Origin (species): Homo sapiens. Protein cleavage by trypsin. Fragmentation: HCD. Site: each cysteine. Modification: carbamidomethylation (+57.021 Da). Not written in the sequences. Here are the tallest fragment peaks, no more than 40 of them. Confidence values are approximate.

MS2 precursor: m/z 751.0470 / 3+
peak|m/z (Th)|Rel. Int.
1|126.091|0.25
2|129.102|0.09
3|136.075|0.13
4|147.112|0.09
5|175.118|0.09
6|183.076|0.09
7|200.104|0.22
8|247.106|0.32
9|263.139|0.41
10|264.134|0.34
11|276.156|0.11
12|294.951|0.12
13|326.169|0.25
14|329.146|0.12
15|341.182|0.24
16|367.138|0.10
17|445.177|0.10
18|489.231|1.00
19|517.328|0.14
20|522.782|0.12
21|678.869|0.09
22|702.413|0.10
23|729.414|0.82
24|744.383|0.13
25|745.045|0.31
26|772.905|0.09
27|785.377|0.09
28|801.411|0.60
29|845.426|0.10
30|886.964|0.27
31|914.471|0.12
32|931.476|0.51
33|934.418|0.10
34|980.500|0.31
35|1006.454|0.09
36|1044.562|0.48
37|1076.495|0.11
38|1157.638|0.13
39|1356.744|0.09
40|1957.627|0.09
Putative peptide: [+42.0106]-QYSTKGGMGAALLSDPDKIEK
P(correct): 0.90
Other contenders: QYSTK[+42.0106]GGMGAALLSDPDKIEK, 0.05
PTMs: acetylation on the N-terminus
Elemental formula: C97H159N25O34S
Error: -0.5 ppm
Bonds covered: 11 of 20
Observed mass: 2250.119 Da
Order taken from the database: Q1-K5, G9-A11, S14-D15, P16-D17, K18-I19
Annotated peaks for the leading candidate: 729.414 y6, 801.411 y16++, 931.476 y8, 1044.562 y9, 745.045 parent-H2O+++, 341.182 internal PDK, 200.104 internal GAA, 517.328 y4, 1157.638 y10, 744.383 y14++, 136.075 immonium Y, 522.782 y9++, 1076.495 b11-H2O, 276.156 y2, 934.418 b9-H2O, 772.905 y15++, 129.102 y1-H2O, 678.869 y13++, 147.112 y1, 1356.744 y13